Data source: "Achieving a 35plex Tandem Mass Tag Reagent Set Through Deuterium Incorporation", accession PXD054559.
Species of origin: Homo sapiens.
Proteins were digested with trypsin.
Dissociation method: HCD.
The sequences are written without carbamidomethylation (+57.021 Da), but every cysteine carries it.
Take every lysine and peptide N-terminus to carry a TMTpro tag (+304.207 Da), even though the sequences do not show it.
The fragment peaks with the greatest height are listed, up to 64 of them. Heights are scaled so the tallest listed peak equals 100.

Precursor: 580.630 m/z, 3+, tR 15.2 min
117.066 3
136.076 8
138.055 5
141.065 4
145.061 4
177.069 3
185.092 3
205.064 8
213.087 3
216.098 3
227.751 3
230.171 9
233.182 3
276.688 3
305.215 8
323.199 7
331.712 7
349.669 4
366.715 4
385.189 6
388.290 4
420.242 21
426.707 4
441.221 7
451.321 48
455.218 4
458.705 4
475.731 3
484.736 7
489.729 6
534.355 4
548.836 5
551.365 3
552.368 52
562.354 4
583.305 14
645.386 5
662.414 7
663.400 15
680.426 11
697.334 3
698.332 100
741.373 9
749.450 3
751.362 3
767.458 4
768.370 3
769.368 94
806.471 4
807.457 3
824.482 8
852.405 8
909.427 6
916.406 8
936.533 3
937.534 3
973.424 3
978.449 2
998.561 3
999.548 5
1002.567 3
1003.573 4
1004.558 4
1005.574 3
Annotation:
698.332 → b3+
769.368 → b4+
552.368 → y2+
451.321 → y1+
420.242 → b1+
663.400 → y3-NH3+
583.305 → b2+
680.426 → y3+
741.373 → a4+
824.482 → y5+
205.064 → internal M(+15.99)G
916.406 → b5+
305.215 → whole tag
852.405 → b5-CH4SO+
136.076 → imm(Y)
662.414 → y3-H2O+
331.712 → y3-H2O++
909.427 → b6-CH4SO+
767.458 → y4+
806.471 → y5-H2O+
534.355 → y2-H2O+
145.061 → internal GS
177.069 → internal M(+15.99)G-CO
973.424 → b6+
749.450 → y4-H2O+
751.362 → b4-H2O+
276.688 → y2++
216.098 → internal SQ
807.457 → y5-NH3+
117.066 → internal GS-CO
Sequence: DYDAM(+15.99)GSQTK [0.99]
Mods: oxidation on M5; Formula: C61[13C]14H120N14[15N]4O26S; Monoisotopic mass: 1738.8693 Da; Intensity explained: 77%; Protein's organism: Homo sapiens; Observed mass: 1738.868 Da